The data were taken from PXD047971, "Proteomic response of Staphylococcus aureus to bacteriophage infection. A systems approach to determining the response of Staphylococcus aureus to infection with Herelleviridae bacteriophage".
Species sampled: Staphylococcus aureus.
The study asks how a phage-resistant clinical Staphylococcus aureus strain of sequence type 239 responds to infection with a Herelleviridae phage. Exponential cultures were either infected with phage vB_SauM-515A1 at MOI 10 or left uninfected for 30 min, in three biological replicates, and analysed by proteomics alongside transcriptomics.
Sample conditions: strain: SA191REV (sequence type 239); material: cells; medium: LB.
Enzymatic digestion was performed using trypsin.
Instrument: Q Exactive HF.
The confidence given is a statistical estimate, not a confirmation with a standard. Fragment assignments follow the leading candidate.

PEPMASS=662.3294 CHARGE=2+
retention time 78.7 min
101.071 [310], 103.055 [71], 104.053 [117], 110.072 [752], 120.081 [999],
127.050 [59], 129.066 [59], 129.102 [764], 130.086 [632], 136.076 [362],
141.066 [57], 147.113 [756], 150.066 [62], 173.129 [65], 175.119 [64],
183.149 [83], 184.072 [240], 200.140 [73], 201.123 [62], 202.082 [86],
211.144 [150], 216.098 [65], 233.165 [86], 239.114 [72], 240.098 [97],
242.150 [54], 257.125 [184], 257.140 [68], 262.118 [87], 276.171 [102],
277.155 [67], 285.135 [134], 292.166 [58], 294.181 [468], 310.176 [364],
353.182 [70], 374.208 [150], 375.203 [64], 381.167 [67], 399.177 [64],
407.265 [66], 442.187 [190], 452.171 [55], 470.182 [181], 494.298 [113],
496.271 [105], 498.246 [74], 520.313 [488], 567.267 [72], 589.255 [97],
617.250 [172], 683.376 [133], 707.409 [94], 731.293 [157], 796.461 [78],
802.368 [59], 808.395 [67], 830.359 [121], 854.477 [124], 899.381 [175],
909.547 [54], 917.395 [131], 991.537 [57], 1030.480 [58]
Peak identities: {"immonium M": 104.053, "immonium H": 110.072, "immonium F": 120.081, "b2-H2O": 127.050, "y1-H2O": 129.102, "y1-NH3": 130.086, "y1": 147.113, "int. SL-CO": 173.129, "b3-H2O": 184.072, "int. SL": 201.123, "b3": 202.082, "int. HF-CO": 257.140, "int. FN": 262.118, "y2-H2O": 276.171, "y2-NH3": 277.155, "int. HF": 285.135, "y2": 294.181, "int. HFN": 399.177, "y3": 407.265, "a5": 442.187, "b5-H2O": 452.171, "b5": 470.182, "y4": 494.298, "y8(2+)": 496.271, "int. HFNV": 498.246, "a6": 589.255, "b6": 617.250, "y6": 707.409, "b7": 731.293, "a8": 802.368, "b8": 830.359, "y7": 854.477, "b9-H2O": 899.381, "b9": 917.395, "y8": 991.537, "b10": 1030.480}
Potential peptides:
1. GSGMHFNVSLFK: 99%
Molecular formula: C60H90N16O16S; Error: +0.1 ppm; Share of listed intensity explained: 68%; Bond coverage: 9 of 11; Precursor neutral mass: 1322.644 Da